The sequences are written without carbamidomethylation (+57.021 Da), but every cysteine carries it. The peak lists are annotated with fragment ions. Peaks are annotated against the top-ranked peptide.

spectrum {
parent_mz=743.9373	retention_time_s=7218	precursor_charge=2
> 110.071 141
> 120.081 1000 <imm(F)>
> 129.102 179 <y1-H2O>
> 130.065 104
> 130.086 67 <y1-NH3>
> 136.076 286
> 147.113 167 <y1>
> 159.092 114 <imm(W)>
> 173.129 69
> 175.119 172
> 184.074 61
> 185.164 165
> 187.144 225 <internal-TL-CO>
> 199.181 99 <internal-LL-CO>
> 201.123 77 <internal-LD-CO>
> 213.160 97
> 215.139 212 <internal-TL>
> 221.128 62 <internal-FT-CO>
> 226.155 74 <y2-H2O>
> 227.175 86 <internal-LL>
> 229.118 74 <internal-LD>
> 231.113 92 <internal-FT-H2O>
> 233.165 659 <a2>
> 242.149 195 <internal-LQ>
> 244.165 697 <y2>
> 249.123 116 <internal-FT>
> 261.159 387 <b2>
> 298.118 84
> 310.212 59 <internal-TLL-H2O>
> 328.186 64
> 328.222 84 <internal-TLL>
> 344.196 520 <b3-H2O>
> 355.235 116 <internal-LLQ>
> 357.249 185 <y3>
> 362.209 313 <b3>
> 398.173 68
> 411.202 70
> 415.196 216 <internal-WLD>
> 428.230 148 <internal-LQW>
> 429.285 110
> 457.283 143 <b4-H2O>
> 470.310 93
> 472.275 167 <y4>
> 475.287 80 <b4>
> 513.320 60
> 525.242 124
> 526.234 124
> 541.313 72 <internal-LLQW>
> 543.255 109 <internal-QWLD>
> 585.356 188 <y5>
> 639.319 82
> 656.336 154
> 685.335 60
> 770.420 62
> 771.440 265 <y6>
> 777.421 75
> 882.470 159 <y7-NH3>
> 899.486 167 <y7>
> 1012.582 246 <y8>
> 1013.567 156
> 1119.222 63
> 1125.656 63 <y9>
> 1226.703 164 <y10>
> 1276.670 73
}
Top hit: IFTLLQWLDLPK
Chance of being right: 99%
Mods: none; Formula: C74H115N15O17; Monoisotopic mass: 1485.8595 Da; Mass error: +0.3 ppm; Share of listed intensity explained: 75%; Cleavages seen: 10 of 11; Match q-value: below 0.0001; Order taken from the database: I1-F2

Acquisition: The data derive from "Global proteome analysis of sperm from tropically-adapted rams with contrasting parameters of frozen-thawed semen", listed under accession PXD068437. The sample was taken from Ovis aries. Label-free shotgun proteomics of sperm from tropically adapted hair rams classified as high or low semen freezability based on the loss of post-thaw motility. Each ram contributed two pooled sperm samples, from odd- and even-numbered collection days, each run in technical duplicate. The aim was to find proteins linked to sperm cryotolerance. Washed sperm lysed in urea buffer, acetone-precipitated, reduced with DTT, alkylated with iodoacetamide, trypsin digested, C18 desalted; nano-UHPLC C18 with 170 min gradient, Q Exactive Plus, positive-mode DDA top-20 HCD, technical duplicates. Conditions of this sample: strain: hair sheep. Enzymatic digestion was performed using trypsin. The instrument in this experiment was Q Exactive Plus.